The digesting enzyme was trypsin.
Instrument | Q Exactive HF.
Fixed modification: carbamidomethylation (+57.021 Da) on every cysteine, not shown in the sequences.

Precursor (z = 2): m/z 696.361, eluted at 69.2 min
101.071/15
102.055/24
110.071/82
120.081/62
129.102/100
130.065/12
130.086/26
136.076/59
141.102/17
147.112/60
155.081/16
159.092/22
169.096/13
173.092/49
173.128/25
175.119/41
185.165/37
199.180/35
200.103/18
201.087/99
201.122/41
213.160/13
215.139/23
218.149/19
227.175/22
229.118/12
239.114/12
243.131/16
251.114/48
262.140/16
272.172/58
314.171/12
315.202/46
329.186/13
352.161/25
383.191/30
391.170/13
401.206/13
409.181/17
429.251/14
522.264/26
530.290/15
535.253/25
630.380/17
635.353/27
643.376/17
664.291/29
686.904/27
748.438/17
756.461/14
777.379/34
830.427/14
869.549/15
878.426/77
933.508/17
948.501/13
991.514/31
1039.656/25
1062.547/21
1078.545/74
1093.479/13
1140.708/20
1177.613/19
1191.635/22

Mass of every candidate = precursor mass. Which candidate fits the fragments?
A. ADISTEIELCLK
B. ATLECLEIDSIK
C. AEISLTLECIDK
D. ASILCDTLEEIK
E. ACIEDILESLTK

Best fit: C

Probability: 0.99
Marked peaks: 102.055: immonium E | 129.102: y1-H2O | 130.086: y1-NH3 | 147.112: y1 | 173.092: a2 | 201.087: b2 | 262.140: y2 | 314.171: b3 | 383.191: b4-H2O | 401.206: b4 | 535.253: y4 | 664.291: y5 | 777.379: y6 | 878.426: y7 | 991.514: y8 | 1078.545: y9 | 1191.635: y10